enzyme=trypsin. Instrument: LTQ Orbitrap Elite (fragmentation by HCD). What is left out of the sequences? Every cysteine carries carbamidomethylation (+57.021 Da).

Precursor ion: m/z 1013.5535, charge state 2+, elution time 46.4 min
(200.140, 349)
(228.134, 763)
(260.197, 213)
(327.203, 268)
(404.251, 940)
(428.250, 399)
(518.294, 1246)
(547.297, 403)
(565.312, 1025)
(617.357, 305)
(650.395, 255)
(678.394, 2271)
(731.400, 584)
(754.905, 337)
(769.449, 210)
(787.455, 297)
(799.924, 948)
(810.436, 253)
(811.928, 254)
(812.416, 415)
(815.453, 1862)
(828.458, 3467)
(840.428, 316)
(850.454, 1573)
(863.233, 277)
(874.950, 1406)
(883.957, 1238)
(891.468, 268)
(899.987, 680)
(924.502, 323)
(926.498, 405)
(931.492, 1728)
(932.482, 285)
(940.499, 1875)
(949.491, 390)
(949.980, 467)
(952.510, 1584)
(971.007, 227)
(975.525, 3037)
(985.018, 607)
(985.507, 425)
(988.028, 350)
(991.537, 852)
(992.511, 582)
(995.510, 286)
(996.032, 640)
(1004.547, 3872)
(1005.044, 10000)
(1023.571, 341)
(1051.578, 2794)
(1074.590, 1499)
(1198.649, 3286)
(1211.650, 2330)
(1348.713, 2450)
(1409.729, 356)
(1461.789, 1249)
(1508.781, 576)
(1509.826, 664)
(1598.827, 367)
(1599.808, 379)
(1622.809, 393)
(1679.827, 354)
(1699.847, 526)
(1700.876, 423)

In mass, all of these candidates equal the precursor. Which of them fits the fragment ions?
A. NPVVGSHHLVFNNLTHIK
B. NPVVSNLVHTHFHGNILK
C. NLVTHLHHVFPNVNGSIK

Choice C (NLVTHLHHVFPNVNGSIK). Matched b and y fragment ions: 3 for A, 5 for B and 29 for C.

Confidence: 0.99
Matched peaks: 260.197: y2 | 404.251: y4 | 518.294: y5 | 617.357: y6 | 731.400: y7 | 828.458: y8 | 975.525: y9 | 1074.590: y10 | 1211.650: y11 | 1348.713: y12 | 1461.789: y13 | 799.924: y14^2 | 850.454: y15^2 | 899.987: y16^2 | 228.134: b2 | 327.203: b3 | 428.250: b4 | 565.312: b5 | 678.394: b6 | 815.453: b7 | 952.510: b8 | 1051.578: b9 | 1198.649: b10 | 1409.729: b12 | 754.905: b13^2 | 811.928: b14^2 | 840.428: b15^2 | 883.957: b16^2 | 940.499: b17^2 | 810.436: y8-H2O | 891.468: y16-NH3^2 | 547.297: b5-H2O | 874.950: b16-H2O^2 | 931.492: b17-H2O^2 | 200.140: a2 | 650.395: a6 | 787.455: a7 | 1004.547: precursor-H2O^2 | 1005.044: precursor-NH3^2